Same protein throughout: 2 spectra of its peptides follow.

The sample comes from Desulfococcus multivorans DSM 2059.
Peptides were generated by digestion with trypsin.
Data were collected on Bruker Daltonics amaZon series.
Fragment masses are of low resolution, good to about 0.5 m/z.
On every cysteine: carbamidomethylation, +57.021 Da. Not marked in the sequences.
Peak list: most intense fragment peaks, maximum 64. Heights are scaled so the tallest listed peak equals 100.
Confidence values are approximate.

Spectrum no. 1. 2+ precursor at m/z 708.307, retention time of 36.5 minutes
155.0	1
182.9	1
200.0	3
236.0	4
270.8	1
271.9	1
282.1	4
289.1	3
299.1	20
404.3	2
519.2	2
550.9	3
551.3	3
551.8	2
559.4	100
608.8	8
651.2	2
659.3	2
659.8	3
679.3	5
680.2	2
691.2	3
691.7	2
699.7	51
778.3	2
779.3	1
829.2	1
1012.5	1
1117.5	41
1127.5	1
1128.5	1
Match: QAVPGGQVCDDNR
P(correct): 99%
Fragment matches:
155.0	1	?
182.9	1	?
200.0	3	b2
236.0	4	?
270.8	1	?
271.9	1	?
282.1	4	b3-NH3
289.1	3	y2
299.1	20	b3
404.3	2	?
519.2	2	y4
550.9	3	?
551.3	3	?
551.8	2	?
559.4	100	y10++
608.8	8	y11++
651.2	2	?
659.3	2	?
659.8	3	?
679.3	5	y5
680.2	2	y5 isotope
691.2	3	?
691.7	2	?
699.7	51	prec-H2O++
778.3	2	y6
779.3	1	y6 isotope
829.2	1	?
1012.5	1	b10
1117.5	41	y10
1127.5	1	b11
1128.5	1	?

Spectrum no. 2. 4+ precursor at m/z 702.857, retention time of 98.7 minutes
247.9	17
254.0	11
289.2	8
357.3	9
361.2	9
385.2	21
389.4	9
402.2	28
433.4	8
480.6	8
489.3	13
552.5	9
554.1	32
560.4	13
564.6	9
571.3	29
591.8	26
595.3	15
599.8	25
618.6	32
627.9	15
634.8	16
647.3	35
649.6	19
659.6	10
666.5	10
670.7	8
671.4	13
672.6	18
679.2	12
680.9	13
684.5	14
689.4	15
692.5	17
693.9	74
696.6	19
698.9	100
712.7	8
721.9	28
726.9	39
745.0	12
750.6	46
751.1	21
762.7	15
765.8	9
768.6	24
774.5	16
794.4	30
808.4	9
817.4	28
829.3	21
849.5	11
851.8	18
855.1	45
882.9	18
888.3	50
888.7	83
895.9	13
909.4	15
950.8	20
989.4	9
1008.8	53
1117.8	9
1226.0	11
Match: KNGTGSVVAYESYGDKDQDFSAQLTK
P(correct): 99%
Fragment matches:
247.9	17	?
254.0	11	?
289.2	8	?
357.3	9	?
361.2	9	y3
385.2	21	?
389.4	9	?
402.2	28	?
433.4	8	?
480.6	8	?
489.3	13	y4
552.5	9	?
554.1	32	b11++
560.4	13	y5
564.6	9	?
571.3	29	?
591.8	26	?
595.3	15	?
599.8	25	?
618.6	32	?
627.9	15	?
634.8	16	?
647.3	35	y6
649.6	19	?
659.6	10	?
666.5	10	?
670.7	8	?
671.4	13	?
672.6	18	?
679.2	12	b13++
680.9	13	?
684.5	14	?
689.4	15	?
692.5	17	?
693.9	74	?
696.6	19	?
698.9	100	?
712.7	8	?
721.9	28	?
726.9	39	y13++
745.0	12	?
750.6	46	b21+++
751.1	21	?
762.7	15	?
765.8	9	?
768.6	24	?
774.5	16	?
794.4	30	y7
808.4	9	y14++
817.4	28	?
829.3	21	b16++
849.5	11	?
851.8	18	y15++
855.1	45	?
882.9	18	?
888.3	50	b25+++
888.7	83	?
895.9	13	?
909.4	15	y8
950.8	20	b18++
989.4	9	?
1008.8	53	?
1117.8	9	?
1226.0	11	?

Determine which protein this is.
Extracellular ligand-binding receptor (dsmv_2815, S7UY30).

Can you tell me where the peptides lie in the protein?
QAVPGGQVCDDNR (110-122), KNGTGSVVAYESYGDKDQDFSAQLTK (194-219).

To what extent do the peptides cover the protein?
Residues covered: 39; residues in the protein: 388; coverage: 10%.